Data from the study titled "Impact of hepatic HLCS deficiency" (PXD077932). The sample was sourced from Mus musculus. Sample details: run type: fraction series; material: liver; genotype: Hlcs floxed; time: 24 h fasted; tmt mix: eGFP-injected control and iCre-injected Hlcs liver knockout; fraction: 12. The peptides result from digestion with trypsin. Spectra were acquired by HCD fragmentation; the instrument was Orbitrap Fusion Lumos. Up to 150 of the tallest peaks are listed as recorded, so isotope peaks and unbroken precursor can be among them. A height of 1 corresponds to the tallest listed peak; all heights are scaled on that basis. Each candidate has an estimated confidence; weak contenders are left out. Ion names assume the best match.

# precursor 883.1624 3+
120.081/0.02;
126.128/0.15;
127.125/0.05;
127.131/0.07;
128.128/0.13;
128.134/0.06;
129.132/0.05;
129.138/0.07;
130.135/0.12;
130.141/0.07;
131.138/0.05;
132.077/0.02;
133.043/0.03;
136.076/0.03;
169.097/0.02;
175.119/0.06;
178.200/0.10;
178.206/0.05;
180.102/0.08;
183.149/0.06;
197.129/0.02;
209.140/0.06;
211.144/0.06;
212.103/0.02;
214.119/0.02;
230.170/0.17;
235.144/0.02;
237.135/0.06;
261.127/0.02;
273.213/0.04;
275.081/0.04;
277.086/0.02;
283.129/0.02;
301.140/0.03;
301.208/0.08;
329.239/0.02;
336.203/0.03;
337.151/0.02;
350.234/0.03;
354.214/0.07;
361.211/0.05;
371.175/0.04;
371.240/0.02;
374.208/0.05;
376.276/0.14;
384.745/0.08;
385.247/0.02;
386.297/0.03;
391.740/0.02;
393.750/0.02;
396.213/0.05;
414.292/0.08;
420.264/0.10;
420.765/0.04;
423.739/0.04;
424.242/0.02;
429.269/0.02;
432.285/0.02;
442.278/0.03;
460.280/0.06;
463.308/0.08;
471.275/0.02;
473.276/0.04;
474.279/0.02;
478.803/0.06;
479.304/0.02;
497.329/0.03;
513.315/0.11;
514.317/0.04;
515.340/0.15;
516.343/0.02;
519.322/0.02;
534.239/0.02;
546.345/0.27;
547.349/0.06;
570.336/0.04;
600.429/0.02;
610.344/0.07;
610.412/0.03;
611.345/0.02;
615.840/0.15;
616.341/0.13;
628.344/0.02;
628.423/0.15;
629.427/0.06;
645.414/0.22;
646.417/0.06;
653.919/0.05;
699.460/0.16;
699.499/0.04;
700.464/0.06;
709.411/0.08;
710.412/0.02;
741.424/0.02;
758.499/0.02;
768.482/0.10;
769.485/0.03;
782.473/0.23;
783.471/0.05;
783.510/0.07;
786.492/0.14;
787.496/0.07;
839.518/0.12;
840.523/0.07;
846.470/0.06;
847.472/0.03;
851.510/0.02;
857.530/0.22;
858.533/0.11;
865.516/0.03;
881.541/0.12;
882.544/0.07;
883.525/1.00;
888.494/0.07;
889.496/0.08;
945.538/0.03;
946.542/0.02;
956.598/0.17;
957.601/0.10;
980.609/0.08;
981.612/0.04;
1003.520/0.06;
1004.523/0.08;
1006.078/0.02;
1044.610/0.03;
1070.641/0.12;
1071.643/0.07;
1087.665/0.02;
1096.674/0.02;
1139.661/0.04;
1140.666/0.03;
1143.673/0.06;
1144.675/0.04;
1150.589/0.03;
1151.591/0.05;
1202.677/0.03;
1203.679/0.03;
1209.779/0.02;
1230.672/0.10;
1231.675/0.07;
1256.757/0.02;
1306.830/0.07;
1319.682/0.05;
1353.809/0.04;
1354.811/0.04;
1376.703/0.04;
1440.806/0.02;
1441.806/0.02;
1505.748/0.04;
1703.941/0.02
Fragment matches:
376.276: y1+
463.308: y2+
610.344: y3+
709.411: y4+
846.470: y5+
423.739: y5++
945.538: y6+
473.276: y6++
1044.610: y7+
301.208: b1+
414.292: b2+
515.340: b3+
628.423: b4+
699.460: b5+
786.492: b6+
857.530: b7+
956.598: b8+
1070.641: b9+
1230.672: b10+
1440.806: b12+
546.345: y3-CH4SO+
645.414: y4-CH4SO+
782.473: y5-CH4SO+
391.740: y5-CH4SO++
881.541: y6-CH4SO+
980.609: y7-CH4SO+
1143.673: y8-CH4SO+
1256.757: y9-CH4SO+
1353.809: y10-CH4SO+
497.329: b3-H2O+
610.412: b4-H2O+
768.482: b6-H2O+
839.518: b7-H2O+
273.213: a1+
386.297: a2+
600.429: a4+
758.499: a6+
1202.677: a10+
336.203: int VVH
371.175: int C[Carbamidomethyl]PL
374.208: int PLY
534.239: int C[Carbamidomethyl]PLY
133.043: C(cam) immonium
136.076: Y immonium
230.170: intact tag
126.128: tag reporter
127.125: tag reporter
127.131: tag reporter
128.128: tag reporter
128.134: tag reporter
129.132: tag reporter
129.138: tag reporter
130.135: tag reporter
130.141: tag reporter
131.138: tag reporter
424.242: y5++ M+1
516.343: b3+ M+1
547.349: y3-CH4SO+ M+1
611.345: y3+ M+1
629.427: b4+ M+1
646.417: y4-CH4SO+ M+1
700.464: b5+ M+1
710.412: y4+ M+1
769.485: b6-H2O+ M+1
783.471: y5-CH4SO+ M+1
787.496: b6+ M+1
840.523: b7-H2O+ M+1
847.472: y5+ M+1
858.533: b7+ M+1
882.544: y6-CH4SO+ M+1
946.542: y6+ M+1
957.601: b8+ M+1
981.612: y7-CH4SO+ M+1
1071.643: b9+ M+1
1144.675: y8-CH4SO+ M+1
1203.679: a10+ M+1
1231.675: b10+ M+1
1354.811: y10-CH4SO+ M+1
1441.806: b12+ M+1
Peptide candidates:
#1 [TMT6plex]-AITIASAVNC[Carbamidomethyl]PLYVVHVM[Oxidation]SK[TMT6plex]: 0.99
Modified residues: a TMT 6/10/11-plex tag on the N-terminus, carbamidomethylation on C10, oxidation on M18 and a TMT 6/10/11-plex tag on K20 | Error: +0.4 ppm | Bonds covered: 18 of 19 | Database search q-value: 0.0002 | Source protein: Dihydropyrimidinase (Dpys, Q9EQF5)